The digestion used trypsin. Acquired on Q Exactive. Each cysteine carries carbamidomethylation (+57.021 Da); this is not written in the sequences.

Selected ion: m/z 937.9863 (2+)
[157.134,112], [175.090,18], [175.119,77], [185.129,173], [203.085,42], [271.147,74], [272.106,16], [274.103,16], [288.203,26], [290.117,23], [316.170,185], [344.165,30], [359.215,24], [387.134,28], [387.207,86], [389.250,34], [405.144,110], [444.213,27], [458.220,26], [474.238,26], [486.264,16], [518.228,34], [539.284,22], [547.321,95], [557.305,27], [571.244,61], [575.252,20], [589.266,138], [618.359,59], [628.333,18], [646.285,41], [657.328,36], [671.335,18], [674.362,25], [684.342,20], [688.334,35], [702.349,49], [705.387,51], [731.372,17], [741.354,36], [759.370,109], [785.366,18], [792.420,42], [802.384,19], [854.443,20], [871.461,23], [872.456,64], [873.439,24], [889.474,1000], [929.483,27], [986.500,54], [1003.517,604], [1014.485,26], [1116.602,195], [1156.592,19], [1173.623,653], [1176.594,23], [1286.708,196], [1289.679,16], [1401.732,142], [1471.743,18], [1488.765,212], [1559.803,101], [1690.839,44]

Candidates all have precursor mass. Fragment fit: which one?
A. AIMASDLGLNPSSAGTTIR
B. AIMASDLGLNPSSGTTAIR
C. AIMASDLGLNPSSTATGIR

Candidate A: AIMASDLGLNPSSAGTTIR. The counts of b and y ions that match are 25 for A, 23 for B and 23 for C.

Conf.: near certain, 99%
Ion assignments: a2+ at 157.13, internal-MA-CO at 175.09, y1+ at 175.12, b2+ at 185.13, internal-MA at 203.09, internal-MAS-H2O at 272.11, internal-ASD at 274.10, y2+ at 288.20, internal-MAS at 290.12, b3+ at 316.17, a4+ at 359.22, b4+ at 387.21, y3+ at 389.25, internal-MASD at 405.14, b5+ at 474.24, y5+ at 547.32, b6+ at 589.27, y6+ at 618.36, a7+ at 674.36, b7-H2O+ at 684.34, b7+ at 702.35, y7+ at 705.39, a8+ at 731.37, b8-H2O+ at 741.35, b8+ at 759.37, y8+ at 792.42, b9-H2O+ at 854.44, y9-H2O+ at 871.46, b9+ at 872.46, y9+ at 889.47, b10+ at 986.50, y10+ at 1003.52, y11+ at 1116.60, y12-NH3+ at 1156.59, y12+ at 1173.62, y13+ at 1286.71, y14+ at 1401.73, y15-NH3+ at 1471.74, y15+ at 1488.77, y16+ at 1559.80, y17+ at 1690.84